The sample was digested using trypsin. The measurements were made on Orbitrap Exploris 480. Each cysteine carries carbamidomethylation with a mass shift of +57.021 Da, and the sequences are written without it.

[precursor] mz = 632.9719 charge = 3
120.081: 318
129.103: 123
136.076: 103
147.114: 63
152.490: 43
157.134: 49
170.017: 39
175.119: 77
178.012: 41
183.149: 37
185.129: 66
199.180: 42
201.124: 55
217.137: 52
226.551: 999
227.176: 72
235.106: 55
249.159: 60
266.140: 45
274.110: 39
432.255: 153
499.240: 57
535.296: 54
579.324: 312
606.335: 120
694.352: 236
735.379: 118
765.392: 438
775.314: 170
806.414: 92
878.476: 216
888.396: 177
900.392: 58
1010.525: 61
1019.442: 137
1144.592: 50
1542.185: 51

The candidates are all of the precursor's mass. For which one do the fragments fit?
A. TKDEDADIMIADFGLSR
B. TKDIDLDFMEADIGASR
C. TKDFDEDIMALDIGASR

Answer: A (TKDEDADIMIADFGLSR).

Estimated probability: 98%
Explained peaks: 120.081 = immonium F, 157.134 = int. IA-CO, 175.119 = y1, 185.129 = int. IA, 201.124 = int. LS, 432.255 = y4, 579.324 = y5, 694.352 = y6, 765.392 = y7, 775.314 = b7, 878.476 = y8, 888.396 = b8, 1019.442 = b9